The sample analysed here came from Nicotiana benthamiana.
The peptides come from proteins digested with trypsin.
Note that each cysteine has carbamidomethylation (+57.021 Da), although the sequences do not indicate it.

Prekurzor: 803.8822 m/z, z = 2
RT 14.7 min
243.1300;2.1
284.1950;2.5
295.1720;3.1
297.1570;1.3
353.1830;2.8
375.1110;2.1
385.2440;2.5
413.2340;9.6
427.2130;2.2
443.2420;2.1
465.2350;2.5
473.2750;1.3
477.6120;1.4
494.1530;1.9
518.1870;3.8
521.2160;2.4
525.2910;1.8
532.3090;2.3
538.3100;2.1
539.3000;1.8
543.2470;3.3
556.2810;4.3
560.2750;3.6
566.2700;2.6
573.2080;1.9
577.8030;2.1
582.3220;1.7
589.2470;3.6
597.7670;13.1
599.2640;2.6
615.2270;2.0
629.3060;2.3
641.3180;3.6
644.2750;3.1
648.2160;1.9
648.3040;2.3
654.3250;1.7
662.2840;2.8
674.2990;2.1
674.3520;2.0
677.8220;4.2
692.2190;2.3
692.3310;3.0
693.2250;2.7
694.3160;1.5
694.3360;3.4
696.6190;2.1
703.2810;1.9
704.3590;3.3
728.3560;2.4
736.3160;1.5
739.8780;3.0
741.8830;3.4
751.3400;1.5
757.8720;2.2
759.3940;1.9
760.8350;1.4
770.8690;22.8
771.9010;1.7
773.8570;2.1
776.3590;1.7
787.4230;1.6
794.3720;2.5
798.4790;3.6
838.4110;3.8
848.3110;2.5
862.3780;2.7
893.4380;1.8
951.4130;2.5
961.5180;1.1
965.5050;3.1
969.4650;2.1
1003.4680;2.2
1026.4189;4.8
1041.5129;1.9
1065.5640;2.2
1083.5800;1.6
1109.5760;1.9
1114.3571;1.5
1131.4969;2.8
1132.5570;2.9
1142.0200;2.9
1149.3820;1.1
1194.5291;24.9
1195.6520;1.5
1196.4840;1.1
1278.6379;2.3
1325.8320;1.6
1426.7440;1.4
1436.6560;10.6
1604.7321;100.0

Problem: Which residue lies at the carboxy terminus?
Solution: Arginine, symbol R.

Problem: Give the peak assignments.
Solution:
* 694.3160 = y_6+
* 751.3400 = y_7+
* 1026.4189 = y_9+
* 1194.5291 = y_11+
* 597.7670 = y_11++
* 662.2840 = y_12++
* 1436.6560 = y_13+
* 284.1950 = b_3+
* 413.2340 = b_4+
* 728.3560 = b_7+
* 862.3780 = y_8-NH3+
* 589.2470 = y_11-NH3++
* 838.4110 = b_8-H2O+
* 385.2440 = a_4+

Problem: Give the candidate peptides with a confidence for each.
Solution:
- AVLEPAM[+15.9949]QGSDM[+15.9949]IGR, 0.99